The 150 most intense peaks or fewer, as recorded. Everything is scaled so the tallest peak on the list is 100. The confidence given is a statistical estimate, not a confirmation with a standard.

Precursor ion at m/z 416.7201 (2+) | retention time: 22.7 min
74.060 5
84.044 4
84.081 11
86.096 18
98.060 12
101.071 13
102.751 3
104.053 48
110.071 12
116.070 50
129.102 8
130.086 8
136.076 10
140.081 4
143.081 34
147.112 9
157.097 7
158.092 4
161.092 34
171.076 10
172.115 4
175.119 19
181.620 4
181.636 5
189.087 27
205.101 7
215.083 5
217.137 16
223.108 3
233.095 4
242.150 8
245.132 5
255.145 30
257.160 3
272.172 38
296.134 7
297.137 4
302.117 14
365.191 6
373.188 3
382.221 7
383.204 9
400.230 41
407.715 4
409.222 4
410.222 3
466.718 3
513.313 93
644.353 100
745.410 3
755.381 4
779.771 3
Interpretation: STMLQPR - secure
Modified residues: none; Formula: C34H61N11O11S; Monoisotopic mass: 831.4273 Da; Mass error: -2.0 ppm; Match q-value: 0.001; Taxon: Arabidopsis thaliana; Specificity: one end was not made by the enzyme; Order not shown by the fragments: S1-T2
Interpreted peaks: 74.060: Imm-T, 84.044: Imm-Q-NH3, 86.096: Imm-L/I, 101.071: Imm-Q, 104.053: Imm-M, 158.092: y1-NH3, 161.092: a2, 171.076: b2-H2O, 175.119: y1, 189.087: b2, 205.101: int TM-CO, 215.083: int TM-H2O, 217.137: int ML-CO, 233.095: int TM, 242.150: int LQ, 245.132: int ML, 255.145: y2-NH3, 257.160: y4^2, 272.172: y2, 302.117: b3-H2O, 373.188: int MLQ, 382.221: y3-H2O, 383.204: y3-NH3, 400.230: y3, 407.715: precursor-H2O^2, 513.313: y4, 644.353: y5

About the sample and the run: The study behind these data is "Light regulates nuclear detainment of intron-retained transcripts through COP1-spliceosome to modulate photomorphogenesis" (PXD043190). Sample origin: Arabidopsis thaliana. Experimental condition: genotype: DCS2 overexpression (YFP tag); treatment: immunoprecipitation bait DCS2 (YFP tag). Digest: trypsin. Run on Orbitrap Fusion, fragmented with HCD.